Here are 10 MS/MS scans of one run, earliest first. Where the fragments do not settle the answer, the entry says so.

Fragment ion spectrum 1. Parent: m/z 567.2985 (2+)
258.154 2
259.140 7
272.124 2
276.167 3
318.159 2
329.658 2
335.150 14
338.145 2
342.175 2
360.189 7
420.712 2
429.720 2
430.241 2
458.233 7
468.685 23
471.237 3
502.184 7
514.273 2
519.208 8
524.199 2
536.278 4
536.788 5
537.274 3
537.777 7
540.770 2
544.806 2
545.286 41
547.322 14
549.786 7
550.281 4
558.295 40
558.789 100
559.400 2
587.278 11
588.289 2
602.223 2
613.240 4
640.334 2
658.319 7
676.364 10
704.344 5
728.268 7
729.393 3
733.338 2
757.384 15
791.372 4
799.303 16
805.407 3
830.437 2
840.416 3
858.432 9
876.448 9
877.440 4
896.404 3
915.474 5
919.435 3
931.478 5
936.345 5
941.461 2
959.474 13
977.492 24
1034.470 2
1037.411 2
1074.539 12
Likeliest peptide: RTAEEAVTTR [99%]
Interpreted peaks:
558.789	prec-NH3++
558.295	prec-H2O++
977.492	y9
757.384	b7
547.322	y5
959.474	b9
587.278	b5
676.364	y6
876.448	y8
858.432	b8
360.189	y3-NH3
458.233	b4
658.319	b6
259.140	y2-NH3
729.393	a7
805.407	y7
471.237	b9-H2O++
276.167	y2
840.416	b8-H2O
420.712	b8-H2O++
258.154	b2
429.720	b8++
830.437	a8
329.658	b6++
941.461	b9-H2O
430.241	a4
Probably mixed in: VDGASPQANM(+15.99)K/2 at m/z 567.27, with b3 272.124, y6 704.344, y7 791.372, y9 919.435

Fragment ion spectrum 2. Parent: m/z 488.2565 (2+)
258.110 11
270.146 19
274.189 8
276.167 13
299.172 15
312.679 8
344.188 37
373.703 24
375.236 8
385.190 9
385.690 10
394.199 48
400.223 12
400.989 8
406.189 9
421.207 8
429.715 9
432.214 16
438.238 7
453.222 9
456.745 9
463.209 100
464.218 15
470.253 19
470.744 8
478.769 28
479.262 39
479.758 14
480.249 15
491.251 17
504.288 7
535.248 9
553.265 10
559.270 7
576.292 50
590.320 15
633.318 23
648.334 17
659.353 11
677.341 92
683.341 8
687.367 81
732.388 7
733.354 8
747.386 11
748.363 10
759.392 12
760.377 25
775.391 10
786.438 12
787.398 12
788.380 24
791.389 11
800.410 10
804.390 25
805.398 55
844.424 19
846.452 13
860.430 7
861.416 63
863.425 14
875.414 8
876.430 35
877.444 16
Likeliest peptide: VAQTIGC(+57.02)AR [99%]
Interpreted peaks:
463.209	y4
677.341	y6
805.398	y7
576.292	y5
394.199	y7-H2O++
876.430	y8
788.380	y7-NH3
299.172	b3
400.223	b4
787.398	y7-H2O
429.715	y8-H2O++
406.189	y3
559.270	y5-NH3

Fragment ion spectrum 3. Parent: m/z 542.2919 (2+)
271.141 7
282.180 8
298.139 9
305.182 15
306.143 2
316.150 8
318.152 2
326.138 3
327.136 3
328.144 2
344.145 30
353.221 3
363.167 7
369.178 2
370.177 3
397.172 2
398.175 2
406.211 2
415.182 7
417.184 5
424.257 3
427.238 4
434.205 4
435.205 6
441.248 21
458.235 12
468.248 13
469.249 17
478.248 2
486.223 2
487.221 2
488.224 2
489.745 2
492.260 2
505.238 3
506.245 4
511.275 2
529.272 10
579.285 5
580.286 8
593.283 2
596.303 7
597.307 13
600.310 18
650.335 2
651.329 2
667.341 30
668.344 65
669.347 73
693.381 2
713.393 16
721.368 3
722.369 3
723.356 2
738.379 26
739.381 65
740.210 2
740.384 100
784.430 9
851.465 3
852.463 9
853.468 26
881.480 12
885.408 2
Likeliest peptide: TTPALAAPEGR [90%]
Interpreted peaks:
441.248	y9++
600.310	y6
713.393	y7
881.480	y9
458.235	y4
529.272	y5
784.430	y8
Probably mixed in: DDLAAQYASK/2 at m/z 541.26, with y3 305.182, b3 344.145, b4 415.182, y4 468.248, y5 596.303, y6 667.341, y7 738.379, y8 851.465

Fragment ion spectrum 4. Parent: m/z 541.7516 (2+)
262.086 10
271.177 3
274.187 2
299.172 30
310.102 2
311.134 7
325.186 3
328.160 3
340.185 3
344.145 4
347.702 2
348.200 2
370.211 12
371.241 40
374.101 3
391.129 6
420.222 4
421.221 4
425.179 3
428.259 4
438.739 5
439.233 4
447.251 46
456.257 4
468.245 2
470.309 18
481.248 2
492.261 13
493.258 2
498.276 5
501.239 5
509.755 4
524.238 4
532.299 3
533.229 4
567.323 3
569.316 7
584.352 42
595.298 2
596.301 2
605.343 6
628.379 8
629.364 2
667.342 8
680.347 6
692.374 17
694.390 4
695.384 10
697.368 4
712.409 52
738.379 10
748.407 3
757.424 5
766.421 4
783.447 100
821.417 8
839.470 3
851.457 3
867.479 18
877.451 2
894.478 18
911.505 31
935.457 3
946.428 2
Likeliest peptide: M(+15.99)NESIAM(+15.99)VR [90%]
Interpreted peaks:
692.374	y6
492.261	y4
262.086	b2
628.379	y6-CH4SO
821.417	y7
391.129	b3
605.343	y5
757.424	y7-CH4SO
428.259	y4-CH4SO
509.755	prec-CH4SO++
533.229	prec-NH3++
421.221	y3
935.457	y8
374.101	b3-NH3
274.187	y2
Probably mixed in: GLQAQNVRPV/2 at m/z 541.31, with b3 299.172, b4 370.211, y3 371.241, y4 470.309, y5 584.352, y6 712.409, y7 783.447, b8 867.479, y8 911.505

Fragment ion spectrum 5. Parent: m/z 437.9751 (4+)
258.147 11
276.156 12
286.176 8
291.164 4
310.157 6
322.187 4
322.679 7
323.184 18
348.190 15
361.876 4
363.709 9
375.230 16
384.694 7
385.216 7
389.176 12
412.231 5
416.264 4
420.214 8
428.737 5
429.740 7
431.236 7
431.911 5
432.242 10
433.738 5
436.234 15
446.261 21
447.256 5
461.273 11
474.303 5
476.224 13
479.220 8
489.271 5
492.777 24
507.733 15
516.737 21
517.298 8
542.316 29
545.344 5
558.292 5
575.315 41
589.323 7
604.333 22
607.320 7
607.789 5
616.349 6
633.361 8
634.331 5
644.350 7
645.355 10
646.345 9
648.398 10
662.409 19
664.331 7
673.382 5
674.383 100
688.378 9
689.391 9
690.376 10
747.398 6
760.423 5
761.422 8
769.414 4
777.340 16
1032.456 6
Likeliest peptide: MLSHHGNPTGISAAVEK [90%]
Interpreted peaks:
604.333	y6
446.261	y4
516.737	b10++
375.230	y3
777.340	b7
507.733	b10-H2O++
276.156	y2
389.176	b7++
258.147	y2-H2O
479.220	b9-H2O++
517.298	y5
429.740	y9-NH3++
1032.456	b10
607.789	b12-H2O++

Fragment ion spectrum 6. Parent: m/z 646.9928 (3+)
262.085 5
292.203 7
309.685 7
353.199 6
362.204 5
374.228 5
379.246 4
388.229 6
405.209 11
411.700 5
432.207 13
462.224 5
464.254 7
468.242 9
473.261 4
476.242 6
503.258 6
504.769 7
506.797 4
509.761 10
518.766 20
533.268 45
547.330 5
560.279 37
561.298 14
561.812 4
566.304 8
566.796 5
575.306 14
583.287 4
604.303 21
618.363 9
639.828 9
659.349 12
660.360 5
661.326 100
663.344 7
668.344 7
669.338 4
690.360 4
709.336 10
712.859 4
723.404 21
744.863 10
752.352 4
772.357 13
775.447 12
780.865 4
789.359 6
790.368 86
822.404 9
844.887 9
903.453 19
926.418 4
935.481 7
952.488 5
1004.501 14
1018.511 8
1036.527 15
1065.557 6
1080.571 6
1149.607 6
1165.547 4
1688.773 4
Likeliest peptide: IKHPDAIC(+57.02)TLEGAGATER [99%]
Interpreted peaks:
661.326	y7
790.368	y8
533.268	y5
604.303	y6
518.766	b9++
903.453	y9
1036.527	b9
575.306	b10++
1004.501	y10
772.357	y8-H2O
775.447	b7
405.209	y3
509.761	b9-H2O++
639.828	b11++
468.242	b8++
1018.511	b9-H2O
566.304	b10-H2O++
935.481	b8
668.344	b12++
476.242	y4
1149.607	b10
388.229	b7++
566.796	b10-NH3++
262.085	internal C(+57.02)T
379.246	b3
780.865	y15++

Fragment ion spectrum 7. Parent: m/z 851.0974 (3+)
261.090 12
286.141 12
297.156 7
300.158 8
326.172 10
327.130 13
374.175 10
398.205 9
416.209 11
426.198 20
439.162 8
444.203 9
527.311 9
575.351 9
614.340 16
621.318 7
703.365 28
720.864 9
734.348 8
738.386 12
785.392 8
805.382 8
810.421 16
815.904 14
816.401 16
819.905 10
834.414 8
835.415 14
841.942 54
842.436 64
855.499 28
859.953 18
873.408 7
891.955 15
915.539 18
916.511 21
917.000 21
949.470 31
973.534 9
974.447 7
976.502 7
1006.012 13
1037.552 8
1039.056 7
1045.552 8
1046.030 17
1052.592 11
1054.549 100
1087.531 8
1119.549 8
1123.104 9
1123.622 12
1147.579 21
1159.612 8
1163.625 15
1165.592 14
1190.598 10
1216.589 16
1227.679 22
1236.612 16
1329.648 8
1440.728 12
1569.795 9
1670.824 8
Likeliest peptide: GTVGEPIDLTQSDDAHSWVIAIAR [90%]
Interpreted peaks:
1054.549	y19++
949.470	y17++
1147.579	y21++
426.198	b5-H2O
915.539	y8
1046.030	y19-NH3++
891.955	y16++
835.415	y15++
1006.012	y18++
1440.728	y13
286.141	internal VGE
1123.622	y10
416.209	a5
1052.592	y9
326.172	internal PID
444.203	b5
720.864	y13++
1045.552	y19-H2O++
297.156	b4-H2O
Probably mixed in: MEIIELTGYTFEEK/2 at m/z 851.92, with b2 261.090, b3 374.175, y8 974.447, y9 1087.531, y11 1329.648

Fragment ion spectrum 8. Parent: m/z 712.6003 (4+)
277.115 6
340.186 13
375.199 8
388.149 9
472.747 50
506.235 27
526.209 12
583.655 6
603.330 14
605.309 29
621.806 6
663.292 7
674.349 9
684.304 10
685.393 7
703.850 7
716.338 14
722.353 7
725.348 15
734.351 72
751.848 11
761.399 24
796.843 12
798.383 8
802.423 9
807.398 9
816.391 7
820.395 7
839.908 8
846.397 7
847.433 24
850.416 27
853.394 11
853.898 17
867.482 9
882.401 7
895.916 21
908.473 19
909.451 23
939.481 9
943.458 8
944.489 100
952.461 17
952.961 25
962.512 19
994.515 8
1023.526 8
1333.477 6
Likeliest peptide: VVPHAFEEPKYFEGC(+57.02)LPIEVMAER [90%]
Interpreted peaks:
944.489	y8
734.351	y6
472.747	y8++
605.309	y5
506.235	y4
952.961	b16++ 13C
847.433	y7
909.451	b8
895.916	b15++
952.461	b16++
716.338	y6-H2O
340.186	internal PIE
375.199	y3
943.458	b16-H2O++
722.353	internal PKYFEG

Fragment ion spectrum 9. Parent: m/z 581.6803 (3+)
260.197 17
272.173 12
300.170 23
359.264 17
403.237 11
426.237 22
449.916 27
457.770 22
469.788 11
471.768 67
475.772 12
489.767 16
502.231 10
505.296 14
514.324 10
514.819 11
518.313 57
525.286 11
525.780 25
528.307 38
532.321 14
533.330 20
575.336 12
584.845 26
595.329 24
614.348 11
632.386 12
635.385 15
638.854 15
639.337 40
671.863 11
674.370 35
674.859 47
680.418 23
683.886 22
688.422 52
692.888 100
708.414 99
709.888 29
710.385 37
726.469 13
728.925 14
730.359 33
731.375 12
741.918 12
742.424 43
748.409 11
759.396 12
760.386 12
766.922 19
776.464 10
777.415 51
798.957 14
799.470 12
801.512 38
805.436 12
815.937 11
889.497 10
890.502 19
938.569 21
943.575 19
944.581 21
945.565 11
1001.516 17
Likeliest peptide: NRPLGGLPHILTDVLK [99%]
Interpreted peaks:
692.888	b13++
708.414	b7
471.768	b9++
518.313	y9++
688.422	y6
742.424	b14++
801.512	y7
528.307	b10++
584.845	b11++
595.329	b6
680.418	a7
683.886	b13-H2O++
938.569	y8
359.264	y3
260.197	y2
798.957	b15++
575.336	y5
403.237	b8++
469.788	y8++

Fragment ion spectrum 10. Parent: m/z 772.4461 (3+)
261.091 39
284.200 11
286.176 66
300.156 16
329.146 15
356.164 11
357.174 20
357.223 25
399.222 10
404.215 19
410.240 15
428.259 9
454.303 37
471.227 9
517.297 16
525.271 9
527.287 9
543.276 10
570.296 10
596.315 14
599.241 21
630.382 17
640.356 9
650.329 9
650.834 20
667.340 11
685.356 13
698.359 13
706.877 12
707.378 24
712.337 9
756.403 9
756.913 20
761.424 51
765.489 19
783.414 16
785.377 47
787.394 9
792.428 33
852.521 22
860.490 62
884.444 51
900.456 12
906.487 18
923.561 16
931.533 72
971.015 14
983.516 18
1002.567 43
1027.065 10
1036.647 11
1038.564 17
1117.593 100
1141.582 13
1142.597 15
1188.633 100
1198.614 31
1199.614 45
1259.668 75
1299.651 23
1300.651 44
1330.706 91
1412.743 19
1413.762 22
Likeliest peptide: LQPSLPTADTALALASPLTPPLK [60%]
Interpreted peaks:
454.303	y4
852.521	y8
765.489	y7
923.561	y9
1036.647	y10
Probably mixed in: TLAAADAAVMLIDAAK/2 at m/z 772.92, with b3 286.176, y4 404.215, y5 517.297, b6 543.276, y6 630.382, b8 685.356, y7 761.424, y8 860.490, y9 931.533, y10 1002.567, y11 1117.593, y12 1188.633, y13 1259.668, y14 1330.706

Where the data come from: The analysed material came from Myxococcus xanthus. Sample details: material: cells; treatment: biotin 100 µM and cephalexin 35 µg/ml; time: 4 h; medium: 1% CTT liquid medium; extract: streptavidin enrichment of biotinylated proteins, on-bead tryptic digest. Protease used: trypsin. Fragmentation was carried out by HCD, with Orbitrap Exploris 480 as the instrument.